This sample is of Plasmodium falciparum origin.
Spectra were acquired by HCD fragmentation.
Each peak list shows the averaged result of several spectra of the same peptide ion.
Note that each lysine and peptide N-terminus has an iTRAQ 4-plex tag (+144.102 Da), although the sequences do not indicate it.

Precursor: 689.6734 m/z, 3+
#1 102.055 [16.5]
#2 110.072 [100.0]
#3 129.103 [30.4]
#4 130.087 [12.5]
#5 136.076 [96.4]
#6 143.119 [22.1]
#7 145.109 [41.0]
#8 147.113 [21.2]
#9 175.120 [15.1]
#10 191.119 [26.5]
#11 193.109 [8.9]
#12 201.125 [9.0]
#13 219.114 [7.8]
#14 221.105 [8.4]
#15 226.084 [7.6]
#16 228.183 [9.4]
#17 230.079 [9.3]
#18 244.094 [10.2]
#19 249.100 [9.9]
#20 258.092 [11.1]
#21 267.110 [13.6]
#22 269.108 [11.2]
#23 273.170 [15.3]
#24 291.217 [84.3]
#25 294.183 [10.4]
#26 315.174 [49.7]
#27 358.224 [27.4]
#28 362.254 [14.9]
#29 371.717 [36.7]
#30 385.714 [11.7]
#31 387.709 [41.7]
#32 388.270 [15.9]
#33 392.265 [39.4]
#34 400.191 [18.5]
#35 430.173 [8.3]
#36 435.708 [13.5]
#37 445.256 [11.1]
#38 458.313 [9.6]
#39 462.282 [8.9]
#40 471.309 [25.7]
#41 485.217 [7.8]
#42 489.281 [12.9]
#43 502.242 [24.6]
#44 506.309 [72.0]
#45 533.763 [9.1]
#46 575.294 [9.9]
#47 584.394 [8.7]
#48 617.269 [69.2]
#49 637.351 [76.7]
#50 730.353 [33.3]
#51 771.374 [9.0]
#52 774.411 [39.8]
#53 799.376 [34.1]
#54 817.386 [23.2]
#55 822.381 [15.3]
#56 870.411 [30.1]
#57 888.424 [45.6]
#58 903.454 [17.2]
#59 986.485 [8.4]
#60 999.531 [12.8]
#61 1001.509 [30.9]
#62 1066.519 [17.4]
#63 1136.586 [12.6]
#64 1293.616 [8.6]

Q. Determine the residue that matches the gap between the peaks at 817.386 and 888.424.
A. Delta = 71.038; match: alanine (A) (residue mass 71.037).

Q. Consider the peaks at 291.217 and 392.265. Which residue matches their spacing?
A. Measured gap 101.048 versus residue mass 101.048: a match to threonine (T).

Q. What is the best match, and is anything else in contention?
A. {"QNDDISALYEHMNTK": "almost certain, 99%"}

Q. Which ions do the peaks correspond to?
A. 291.217 is y1; 392.265 is y2; 506.309 is y3; 637.351 is y4; 774.411 is y5; 387.709 is y5^2; 903.454 is y6; 1066.519 is y7; 533.763 is y7^2; 273.170 is b1; 502.242 is b3; 617.269 is b4; 730.353 is b5; 817.386 is b6; 888.424 is b7; 1001.509 is b8; 1293.616 is b10; 489.281 is y3-17; 485.217 is b3-17; 799.376 is b6-18; 870.411 is b7-18; 201.125 is internal IS; 230.079 is internal ND; 249.100 is internal EH-18; 267.110 is internal EH; 269.108 is internal HM; 430.173 is internal YEH; 102.055 is immonium E; 110.072 is immonium H; 136.076 is immonium Y; 145.109 is intact tag